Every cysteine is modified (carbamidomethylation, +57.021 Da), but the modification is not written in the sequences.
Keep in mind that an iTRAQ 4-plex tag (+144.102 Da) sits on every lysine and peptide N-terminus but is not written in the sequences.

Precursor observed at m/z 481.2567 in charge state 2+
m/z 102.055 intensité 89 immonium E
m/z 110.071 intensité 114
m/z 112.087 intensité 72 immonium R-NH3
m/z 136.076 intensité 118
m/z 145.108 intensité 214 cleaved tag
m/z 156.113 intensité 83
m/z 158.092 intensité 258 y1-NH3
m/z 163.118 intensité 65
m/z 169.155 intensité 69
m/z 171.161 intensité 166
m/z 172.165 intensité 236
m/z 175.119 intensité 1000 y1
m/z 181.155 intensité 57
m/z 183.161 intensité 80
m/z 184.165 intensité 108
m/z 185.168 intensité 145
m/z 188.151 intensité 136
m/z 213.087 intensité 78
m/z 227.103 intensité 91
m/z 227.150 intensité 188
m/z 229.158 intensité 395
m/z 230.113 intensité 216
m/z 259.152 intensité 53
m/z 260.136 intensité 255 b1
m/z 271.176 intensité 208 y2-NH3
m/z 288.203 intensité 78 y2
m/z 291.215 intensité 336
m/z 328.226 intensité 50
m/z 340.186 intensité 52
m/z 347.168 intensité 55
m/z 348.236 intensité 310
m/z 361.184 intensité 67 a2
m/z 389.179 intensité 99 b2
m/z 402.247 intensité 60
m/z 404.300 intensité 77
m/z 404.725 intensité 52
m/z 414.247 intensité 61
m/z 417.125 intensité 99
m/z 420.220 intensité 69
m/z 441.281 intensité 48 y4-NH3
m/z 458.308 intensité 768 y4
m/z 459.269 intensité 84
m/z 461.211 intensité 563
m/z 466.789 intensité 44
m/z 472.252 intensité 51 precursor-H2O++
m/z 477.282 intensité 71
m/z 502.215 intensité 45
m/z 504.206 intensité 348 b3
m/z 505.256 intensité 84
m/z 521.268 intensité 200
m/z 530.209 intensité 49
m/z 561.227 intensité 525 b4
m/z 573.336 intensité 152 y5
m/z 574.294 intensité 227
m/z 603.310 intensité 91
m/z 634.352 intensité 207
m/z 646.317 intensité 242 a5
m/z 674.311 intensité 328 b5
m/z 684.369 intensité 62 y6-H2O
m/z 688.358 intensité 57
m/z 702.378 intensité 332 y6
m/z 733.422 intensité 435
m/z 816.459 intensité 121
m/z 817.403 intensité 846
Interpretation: DEDGLLR
Confidence in the match: 99%
Mods: only the fixed ones
Chemical formula: C37[13C]3H68N11[15N]O15
Calculated mass: 960.4998 Da
Precursor error: -1.0 ppm
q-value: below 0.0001
Precursor neutral mass: 960.499 Da

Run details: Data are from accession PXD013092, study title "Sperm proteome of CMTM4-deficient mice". The sample under study is from Mus musculus. Conditions of this sample: material: sperm; itraq mix: Cmtm4 knockout and wild type. Digest: trypsin. The experiment used Q Exactive as its mass spectrometer.